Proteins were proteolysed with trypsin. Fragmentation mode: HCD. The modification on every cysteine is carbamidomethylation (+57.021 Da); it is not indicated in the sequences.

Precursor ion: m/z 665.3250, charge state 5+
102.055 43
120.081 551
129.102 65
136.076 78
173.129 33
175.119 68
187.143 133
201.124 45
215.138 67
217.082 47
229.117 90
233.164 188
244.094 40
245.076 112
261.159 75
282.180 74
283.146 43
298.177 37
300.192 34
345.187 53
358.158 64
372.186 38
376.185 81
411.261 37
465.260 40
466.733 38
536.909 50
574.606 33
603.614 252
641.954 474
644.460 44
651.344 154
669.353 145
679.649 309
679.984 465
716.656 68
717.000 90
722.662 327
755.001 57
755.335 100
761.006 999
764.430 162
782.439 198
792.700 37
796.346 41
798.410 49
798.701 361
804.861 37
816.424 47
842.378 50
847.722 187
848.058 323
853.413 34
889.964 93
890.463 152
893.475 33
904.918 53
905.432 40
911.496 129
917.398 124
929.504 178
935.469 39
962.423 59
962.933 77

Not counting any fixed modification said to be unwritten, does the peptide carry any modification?
No modifications to list.

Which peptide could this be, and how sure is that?
  ENKPSIIFIDEIDSLCGSRSENESEAARR - high, 99%

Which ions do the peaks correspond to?
761.006 y20(3+); 120.081 immonium F; 641.954 y17(3+); 679.984 y18(3+) iso1; 798.701 y21(3+); 722.662 y19(3+); 848.058 y22(3+) iso1; 679.649 y18(3+); 603.614 y16(3+); 782.439 b7; 233.164 internal IF-CO; 847.722 y22(3+); 929.504 b8; 764.430 b7-H2O; 651.344 b6-H2O; 669.353 b6; 911.496 b8-H2O; 245.076 internal DE; 229.117 internal ID; 376.185 internal FID; 962.933 y17(2+) iso1; 261.159 internal IF; 175.119 y1; 358.158 internal IDE; 962.423 y17(2+); 345.187 y6(2+); 904.918 y16(2+); 536.909 y14(3+); 217.082 internal SE; 201.124 internal SI; 102.055 a1; 796.346 y14-NH3(2+); 244.094 b2; 465.260 b8(2+); 372.186 b3; 466.733 y8(2+); 298.177 internal PSI; 804.861 y14(2+); 411.261 internal PSII; 574.606 y15(3+); 173.129 internal SI-CO

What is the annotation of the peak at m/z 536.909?
m/z 536.909 is due to y14(3+), that is, the last 14 residues (CGSRSENESEAARR), charge 3+.

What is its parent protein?
Vacuolar protein sorting-associated protein 4B (VPS4B, O75351), residues 225 to 253.